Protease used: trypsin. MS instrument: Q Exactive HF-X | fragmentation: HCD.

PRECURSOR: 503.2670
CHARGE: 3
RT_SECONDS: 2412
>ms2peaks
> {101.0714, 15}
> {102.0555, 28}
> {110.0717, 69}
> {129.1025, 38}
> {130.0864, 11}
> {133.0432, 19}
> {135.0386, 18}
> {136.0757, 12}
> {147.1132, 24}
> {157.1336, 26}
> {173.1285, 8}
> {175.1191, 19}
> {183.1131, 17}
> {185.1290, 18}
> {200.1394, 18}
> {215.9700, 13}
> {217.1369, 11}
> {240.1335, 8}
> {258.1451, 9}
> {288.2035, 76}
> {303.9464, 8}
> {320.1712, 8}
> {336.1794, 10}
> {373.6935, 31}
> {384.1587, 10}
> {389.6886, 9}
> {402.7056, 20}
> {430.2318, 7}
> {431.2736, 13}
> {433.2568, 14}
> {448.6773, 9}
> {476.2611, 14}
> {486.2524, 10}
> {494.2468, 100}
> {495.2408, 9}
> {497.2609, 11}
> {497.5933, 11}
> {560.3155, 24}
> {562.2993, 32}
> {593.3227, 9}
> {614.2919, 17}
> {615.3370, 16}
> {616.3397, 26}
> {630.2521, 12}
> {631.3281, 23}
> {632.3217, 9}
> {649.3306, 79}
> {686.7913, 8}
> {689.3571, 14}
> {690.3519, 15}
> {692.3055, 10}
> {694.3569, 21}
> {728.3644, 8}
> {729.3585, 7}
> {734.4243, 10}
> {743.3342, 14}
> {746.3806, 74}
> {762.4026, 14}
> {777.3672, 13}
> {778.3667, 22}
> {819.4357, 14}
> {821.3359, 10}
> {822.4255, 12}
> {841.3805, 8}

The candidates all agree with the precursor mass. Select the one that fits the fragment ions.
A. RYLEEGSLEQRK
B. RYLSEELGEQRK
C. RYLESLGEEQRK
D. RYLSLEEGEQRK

RYLESLGEEQRK, listed as C.

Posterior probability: 99%
Annotated peaks:
y1	147.1132
y3	431.2736
y4	560.3155
y5	689.3571
y6	746.3806
y6^2	373.6935
y7^2	430.2318
b2	320.1712
b3	433.2568
b4	562.2993
b5	649.3306
b7	819.4357
y1-18	129.1025
y1-17	130.0864
y5-18^2	336.1794
y6-18	728.3644
y6-17	729.3585
parent-18^3	497.2609
parent-17^3	497.5933
internal-SLG-18	240.1335
internal-SLG	258.1451
Imm-Q	101.0714
Imm-E	102.0555
Imm-Y	136.0757